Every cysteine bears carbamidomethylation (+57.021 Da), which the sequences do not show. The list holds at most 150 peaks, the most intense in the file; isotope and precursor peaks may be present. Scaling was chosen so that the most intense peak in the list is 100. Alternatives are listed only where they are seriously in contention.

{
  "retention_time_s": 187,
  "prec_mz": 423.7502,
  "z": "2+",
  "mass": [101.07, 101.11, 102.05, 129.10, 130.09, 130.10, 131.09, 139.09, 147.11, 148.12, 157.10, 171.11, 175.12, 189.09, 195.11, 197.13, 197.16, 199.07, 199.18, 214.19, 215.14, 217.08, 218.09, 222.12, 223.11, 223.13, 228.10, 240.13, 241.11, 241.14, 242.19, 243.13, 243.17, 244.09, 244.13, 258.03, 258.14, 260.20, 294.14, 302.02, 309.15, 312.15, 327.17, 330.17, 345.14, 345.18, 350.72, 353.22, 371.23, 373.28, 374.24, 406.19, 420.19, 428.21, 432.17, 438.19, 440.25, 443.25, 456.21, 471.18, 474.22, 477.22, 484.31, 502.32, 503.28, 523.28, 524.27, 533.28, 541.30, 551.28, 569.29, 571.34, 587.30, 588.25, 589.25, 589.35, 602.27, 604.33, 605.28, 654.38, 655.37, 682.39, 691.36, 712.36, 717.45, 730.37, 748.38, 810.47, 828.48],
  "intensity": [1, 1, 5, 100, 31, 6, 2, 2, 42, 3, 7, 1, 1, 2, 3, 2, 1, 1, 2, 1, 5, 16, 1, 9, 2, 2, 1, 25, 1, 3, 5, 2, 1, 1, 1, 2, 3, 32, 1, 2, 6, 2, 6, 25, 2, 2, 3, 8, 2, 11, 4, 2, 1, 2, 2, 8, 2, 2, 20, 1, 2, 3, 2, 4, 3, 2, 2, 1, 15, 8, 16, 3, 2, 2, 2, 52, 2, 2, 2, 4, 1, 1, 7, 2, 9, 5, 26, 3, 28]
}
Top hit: EKSELIK, 90%
PTMs: none | Precursor mass error: +0.0 ppm | Bond coverage: 6 of 6 | Order not fixed by the main ion series: none
Peak labels: 147.11 (y1 +K); 260.20 (y2 +I); 373.28 (y3 +L); 502.32 (y4 +E); 589.35 (y5 +S); 717.45 (y6 +K); 258.14 (b2 +EK); 474.22 (b4 +SE); 587.30 (b5 +L); 129.10 (y1-H2O); 130.09 (y1-NH3); 242.19 (y2-H2O); 243.17 (y2-NH3); 484.31 (y4-H2O); 571.34 (y5-H2O); 350.72 (y6-NH3++); 240.13 (b2-H2O); 327.17 (b3-H2O); 456.21 (b4-H2O); 569.29 (b5-H2O); 102.05 (a1); 189.09 (internal-SE-CO); 199.07 (internal-SE-H2O); 215.14 (internal-EL-CO); 217.08 (internal-SE); 243.13 (internal-EL); 312.15 (internal-SEL-H2O); 330.17 (internal-SEL); 443.25 (internal-SELI); 101.11 (immonium K); 130.10 (y1-H2O 13C); 131.09 (y1-NH3 13C); 148.12 (y1 13C); 218.09 (internal-SE 13C); 241.14 (b2-H2O 13C)

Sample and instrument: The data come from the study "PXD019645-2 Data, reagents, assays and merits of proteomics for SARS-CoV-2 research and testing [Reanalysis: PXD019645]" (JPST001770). The enzyme used for digestion was trypsin. Acquisition was done on Orbitrap Fusion Lumos.